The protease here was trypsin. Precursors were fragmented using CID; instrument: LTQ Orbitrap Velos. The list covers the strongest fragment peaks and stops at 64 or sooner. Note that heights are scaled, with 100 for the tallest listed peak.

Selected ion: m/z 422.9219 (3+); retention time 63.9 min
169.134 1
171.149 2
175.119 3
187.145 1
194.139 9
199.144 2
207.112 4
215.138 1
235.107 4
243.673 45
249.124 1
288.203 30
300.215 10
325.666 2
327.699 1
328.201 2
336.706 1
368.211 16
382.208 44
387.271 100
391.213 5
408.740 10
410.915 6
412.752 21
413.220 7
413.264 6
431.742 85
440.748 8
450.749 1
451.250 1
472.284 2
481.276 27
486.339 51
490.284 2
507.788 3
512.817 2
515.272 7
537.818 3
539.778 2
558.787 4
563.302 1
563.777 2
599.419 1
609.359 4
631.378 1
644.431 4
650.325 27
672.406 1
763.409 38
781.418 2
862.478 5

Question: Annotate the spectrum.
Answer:
| m/z | ion |
|---|---|
| 171.15 | int(VV-CO) |
| 175.12 | y1 |
| 194.14 | y3++ |
| 199.14 | int(VV) |
| 215.14 | a2 |
| 243.67 | y4++ |
| 288.20 | y2 |
| 300.22 | y5++ |
| 325.67 | b6-H2O++ |
| 382.21 | b3-NH3 |
| 387.27 | y3 |
| 391.21 | b7++ |
| 431.74 | b8-H2O++ |
| 440.75 | b8++ |
| 481.28 | b9-H2O++ |
| 486.34 | y4 |
| 490.28 | b9++ |
| 512.82 | y9++ |
| 537.82 | b10-H2O++ |
| 599.42 | y5 |
| 650.33 | b6-H2O |
| 763.41 | b7-H2O |
| 781.42 | b7 |
| 862.48 | b8-H2O |

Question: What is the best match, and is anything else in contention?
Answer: EIRPGDIVVIR
Confidence: almost certain, 99%
Next best: nothing close

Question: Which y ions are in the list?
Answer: y1, y2, y3, y4, y5 and y9.